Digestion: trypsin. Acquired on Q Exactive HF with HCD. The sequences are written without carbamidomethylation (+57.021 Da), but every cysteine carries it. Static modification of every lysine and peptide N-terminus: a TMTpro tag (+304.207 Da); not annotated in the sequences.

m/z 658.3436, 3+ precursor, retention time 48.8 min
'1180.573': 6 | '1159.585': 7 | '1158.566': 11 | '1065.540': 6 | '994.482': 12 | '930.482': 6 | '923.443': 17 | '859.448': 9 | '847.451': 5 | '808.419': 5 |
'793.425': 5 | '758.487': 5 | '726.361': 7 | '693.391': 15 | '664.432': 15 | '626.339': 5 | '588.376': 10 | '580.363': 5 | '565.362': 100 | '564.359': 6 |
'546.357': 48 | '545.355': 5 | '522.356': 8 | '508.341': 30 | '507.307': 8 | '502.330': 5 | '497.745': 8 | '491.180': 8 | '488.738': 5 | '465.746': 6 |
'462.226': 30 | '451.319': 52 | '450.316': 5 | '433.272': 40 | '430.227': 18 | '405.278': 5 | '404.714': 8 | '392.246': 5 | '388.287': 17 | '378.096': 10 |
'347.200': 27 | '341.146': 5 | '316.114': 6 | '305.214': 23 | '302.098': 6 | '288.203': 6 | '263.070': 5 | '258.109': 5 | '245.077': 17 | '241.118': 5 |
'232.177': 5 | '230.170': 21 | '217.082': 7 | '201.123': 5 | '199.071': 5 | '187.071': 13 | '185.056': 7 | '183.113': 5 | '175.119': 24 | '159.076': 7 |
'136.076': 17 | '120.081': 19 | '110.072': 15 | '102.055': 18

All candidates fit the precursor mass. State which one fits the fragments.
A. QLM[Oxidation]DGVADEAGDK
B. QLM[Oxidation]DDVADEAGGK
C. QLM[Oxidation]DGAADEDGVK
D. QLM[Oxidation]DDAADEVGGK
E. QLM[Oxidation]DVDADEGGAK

QLM[Oxidation]DDAADEVGGK, labeled D. b and y ions that find a matching peak: 5 for A, 8 for B, 5 for C, 10 for D and 6 for E.

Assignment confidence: confident
Peak labels: 451.319: y1, 508.341: y2, 565.362: y3, 664.432: y4, 433.272: b1, 546.357: b2, 693.391: b3, 808.419: b4, 923.443: b5, 994.482: b6, 859.448: b5-CH4SO, 930.482: b6-CH4SO, 405.278: a1, 159.076: int. DA-CO, 187.071: int. DA, 217.082: int. DE-CO, 245.077: int. DE, 258.109: int. DAA, 263.070: int. M[Oxidation]D, 302.098: int. DDA, 316.114: int. ADE, 378.096: int. M[Oxidation]DD, 491.180: int. LM[Oxidation]DD, 102.055: immonium E, 305.214: cleaved tag